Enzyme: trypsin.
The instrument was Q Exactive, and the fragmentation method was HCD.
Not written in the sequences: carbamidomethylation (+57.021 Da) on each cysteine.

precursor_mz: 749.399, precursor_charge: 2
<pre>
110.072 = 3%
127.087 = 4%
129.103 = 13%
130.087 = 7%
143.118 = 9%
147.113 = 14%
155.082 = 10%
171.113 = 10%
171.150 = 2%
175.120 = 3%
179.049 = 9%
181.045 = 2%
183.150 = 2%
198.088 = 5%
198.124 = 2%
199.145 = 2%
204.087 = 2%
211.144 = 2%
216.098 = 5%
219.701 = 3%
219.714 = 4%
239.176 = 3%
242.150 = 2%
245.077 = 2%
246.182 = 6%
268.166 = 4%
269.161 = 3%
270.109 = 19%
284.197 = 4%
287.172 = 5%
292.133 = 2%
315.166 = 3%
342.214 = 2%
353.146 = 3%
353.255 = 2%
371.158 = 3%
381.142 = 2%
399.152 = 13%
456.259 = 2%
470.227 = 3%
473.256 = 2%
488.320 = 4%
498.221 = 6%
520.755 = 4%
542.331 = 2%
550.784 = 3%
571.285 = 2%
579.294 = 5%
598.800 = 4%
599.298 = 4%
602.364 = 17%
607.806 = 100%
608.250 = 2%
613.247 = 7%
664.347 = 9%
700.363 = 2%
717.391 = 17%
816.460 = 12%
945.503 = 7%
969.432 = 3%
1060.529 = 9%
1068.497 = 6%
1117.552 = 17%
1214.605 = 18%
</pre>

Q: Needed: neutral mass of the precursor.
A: Result 1496.783 Da; calc: (m/z − 1.00728) × 2.

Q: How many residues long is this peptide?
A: Number of residues: 13.

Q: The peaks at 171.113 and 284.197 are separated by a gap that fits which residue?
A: It works out to 113.084, which fits leucine or isoleucine (L/I) (residue mass 113.084).

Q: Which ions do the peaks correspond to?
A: 147.113 (y1), 246.182 (y2), 488.320 (y3), 602.364 (y4), 717.391 (y5), 816.460 (y6), 945.503 (y7), 473.256 (y7^2), 1060.529 (y8), 1117.552 (y9), 1214.605 (y10), 607.806 (y10^2), 664.347 (y11^2), 171.113 (b2), 284.197 (b3), 129.103 (y1-H2O), 130.087 (y1-NH3), 700.363 (y5-NH3), 598.800 (y10-H2O^2), 599.298 (y10-NH3^2), 143.118 (a2), 127.087 (internal PG-CO), 155.082 (internal PG), 183.150 (internal LP-CO), 211.144 (internal LP), 245.077 (internal DE), 268.166 (internal GLP), 270.109 (internal PGD), 342.214 (internal K[+114.0429]V), 399.152 (internal PGDE), 456.259 (internal NK[+114.0429]V), 498.221 (internal PGDEV), 571.285 (internal VDNK[+114.0429]), 613.247 (internal PGDEVD)

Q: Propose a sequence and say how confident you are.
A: LGLPGDEVDNK[+114.0429]VK - confident

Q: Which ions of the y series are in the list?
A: y1, y2, y3, y4, y5, y6, y7, y8, y9, y10 and y11.

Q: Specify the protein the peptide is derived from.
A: DNA-dependent protein kinase catalytic subunit (PRKDC, P78527), residues 2705 to 2717.

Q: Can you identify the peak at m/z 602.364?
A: m/z 602.364 is assigned as y4, that is, the last 4 residues (NKVK), charge 1+.